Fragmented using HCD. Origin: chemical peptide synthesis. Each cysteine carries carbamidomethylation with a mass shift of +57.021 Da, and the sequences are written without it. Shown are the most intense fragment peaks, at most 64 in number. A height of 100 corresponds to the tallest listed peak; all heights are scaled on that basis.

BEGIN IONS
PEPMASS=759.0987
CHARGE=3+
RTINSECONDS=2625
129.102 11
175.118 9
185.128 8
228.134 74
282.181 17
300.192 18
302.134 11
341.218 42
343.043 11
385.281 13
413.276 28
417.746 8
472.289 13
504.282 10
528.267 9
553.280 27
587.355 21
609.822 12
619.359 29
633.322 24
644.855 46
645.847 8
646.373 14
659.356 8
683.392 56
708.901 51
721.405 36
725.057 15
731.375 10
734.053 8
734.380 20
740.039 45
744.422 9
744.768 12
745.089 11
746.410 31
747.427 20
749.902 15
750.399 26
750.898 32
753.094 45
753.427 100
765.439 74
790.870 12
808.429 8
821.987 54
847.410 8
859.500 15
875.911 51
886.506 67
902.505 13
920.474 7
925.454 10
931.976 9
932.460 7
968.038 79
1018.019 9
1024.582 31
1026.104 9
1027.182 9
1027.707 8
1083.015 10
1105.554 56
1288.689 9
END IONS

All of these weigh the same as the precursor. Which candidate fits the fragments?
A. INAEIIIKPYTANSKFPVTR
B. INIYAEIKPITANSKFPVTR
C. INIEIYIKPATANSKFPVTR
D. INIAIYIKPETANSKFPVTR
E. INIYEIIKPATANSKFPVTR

Answer: E (INIYEIIKPATANSKFPVTR).

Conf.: firm
Peak annotations: 175.118 y1, 228.134 b2, 341.218 b3, 417.746 y7++, 472.289 y4, 504.282 b4, 619.359 y5, 633.322 b5, 644.855 y12++, 683.392 y18+++, 708.901 y13++, 721.405 b13++, 746.410 b6, 753.094 precursor-H2O+++, 753.427 precursor-NH3+++, 765.439 y14++, 821.987 y15++, 859.500 b7, 886.506 y16++, 902.505 b16++, 968.038 y17++, 1024.582 y18++, 1288.689 y12